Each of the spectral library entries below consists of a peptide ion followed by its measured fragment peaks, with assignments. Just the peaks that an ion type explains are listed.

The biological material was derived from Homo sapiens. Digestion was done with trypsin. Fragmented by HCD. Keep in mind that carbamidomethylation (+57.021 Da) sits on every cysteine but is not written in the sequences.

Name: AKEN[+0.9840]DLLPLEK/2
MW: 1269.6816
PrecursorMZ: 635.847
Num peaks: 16
102.055 8 imm E
129.102 100 y1-H2O
130.086 14 y1-NH3
147.112 31 y1
200.139 24 b2
258.144 13 y2-H2O
276.154 8 y2
329.181 10 b3
340.184 7 int. PLE
444.209 8 b4
486.291 42 y4
600.324 8 y10++
785.395 5 b7
827.483 6 y7
942.514 13 y8
1071.552 18 y9
Estimated confidence: 0.99

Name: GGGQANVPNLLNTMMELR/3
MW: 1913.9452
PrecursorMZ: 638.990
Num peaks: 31
175.118 15 y1
186.087 17 int. GQ
212.102 36 int. PN
228.134 7 int. NL
288.202 22 y2
300.129 8 b4
325.186 28 int. PNL
354.140 8 b5-NH3
371.167 7 b5
417.243 10 y3
438.270 8 int. PNLL
439.201 7 y7-NH3++
468.182 12 b6-NH3
548.286 38 y4
552.310 7 int. PNLLN
566.265 6 b7-H2O
567.251 31 b7-NH3
584.277 27 b7
657.337 11 y11-H2O++
657.834 13 y11-NH3++
666.341 11 y11++
679.323 34 y5
780.371 36 y6
795.372 14 b9
876.401 20 y7-H2O
877.395 25 y7-NH3
891.435 15 b10-NH3
894.414 100 y7
908.459 22 b10
1007.497 26 y8
1120.576 7 y9
Estimated confidence: 0.99

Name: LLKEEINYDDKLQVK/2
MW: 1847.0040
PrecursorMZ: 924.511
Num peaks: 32
129.102 100 y1-H2O
136.076 11 imm Y
147.112 12 y1
199.180 11 a2
246.180 22 y2
356.227 9 y3-H2O
374.239 22 y3
466.301 10 b4-H2O
484.312 44 b4
500.269 11 int. LKEE
613.349 26 b5
615.417 30 y5
674.347 11 y11-NH3++
726.438 22 b6
730.444 23 y6
801.913 9 b13++
802.428 8 y13-H2O++
811.427 42 y13++
840.476 8 b7
867.966 10 y14++
868.471 20 y14++ isotope
915.978 24 precursor-NH3++
1008.529 24 y8
1122.580 42 y9
1123.574 44 y9 isotope
1233.595 9 b10
1235.656 41 y10
1347.670 10 y11-NH3
1364.708 31 y11
1365.711 31 y11 isotope
1475.736 11 y12-H2O
1493.740 26 y12
Estimated confidence: 0.99